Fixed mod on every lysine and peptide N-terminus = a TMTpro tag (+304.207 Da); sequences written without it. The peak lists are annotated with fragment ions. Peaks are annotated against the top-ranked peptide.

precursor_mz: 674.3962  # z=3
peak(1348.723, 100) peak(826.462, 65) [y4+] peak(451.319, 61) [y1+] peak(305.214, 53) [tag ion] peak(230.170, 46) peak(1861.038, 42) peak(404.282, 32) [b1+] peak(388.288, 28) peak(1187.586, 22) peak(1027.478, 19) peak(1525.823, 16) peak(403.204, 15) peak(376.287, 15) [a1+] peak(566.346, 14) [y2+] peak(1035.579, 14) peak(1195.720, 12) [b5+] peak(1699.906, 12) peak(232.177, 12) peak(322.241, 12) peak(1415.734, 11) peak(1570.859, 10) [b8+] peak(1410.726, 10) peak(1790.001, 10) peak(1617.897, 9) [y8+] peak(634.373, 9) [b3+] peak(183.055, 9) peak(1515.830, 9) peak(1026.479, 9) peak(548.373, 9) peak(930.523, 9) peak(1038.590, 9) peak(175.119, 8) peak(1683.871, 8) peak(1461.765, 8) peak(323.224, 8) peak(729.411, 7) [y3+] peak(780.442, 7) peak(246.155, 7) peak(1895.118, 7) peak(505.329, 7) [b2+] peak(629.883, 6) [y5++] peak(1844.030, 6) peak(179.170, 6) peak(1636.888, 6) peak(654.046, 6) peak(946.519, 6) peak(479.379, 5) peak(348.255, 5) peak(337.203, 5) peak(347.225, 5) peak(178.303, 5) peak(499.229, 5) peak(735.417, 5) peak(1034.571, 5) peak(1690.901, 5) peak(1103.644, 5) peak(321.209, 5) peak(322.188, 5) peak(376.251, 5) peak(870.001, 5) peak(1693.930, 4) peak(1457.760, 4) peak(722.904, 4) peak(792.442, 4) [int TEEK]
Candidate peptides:
1. VTEEKPYDK	0.99
Modifications: only the fixed ones
Chemical formula: C73[13C]21H152N14[15N]6O27
Monoisotopic mass: 2020.1662 Da
Precursor mass error: +0.3 ppm
Share of listed intensity explained: 34%
Protein match: Pseudouridylate synthase TRUB1 (Trub1, Q8C0D0)
Organism: Mus musculus
Neutral mass: 2020.167 Da
Stretches of unproven order: none

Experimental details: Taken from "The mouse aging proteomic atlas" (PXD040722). Sample origin: Mus musculus. Recorded for this sample: strain: C57BL/6J; genotype: wild type; mixed in run: ages 6, 15, 24 and 30 months. The protease used was trypsin. The instrument was Orbitrap Fusion Lumos.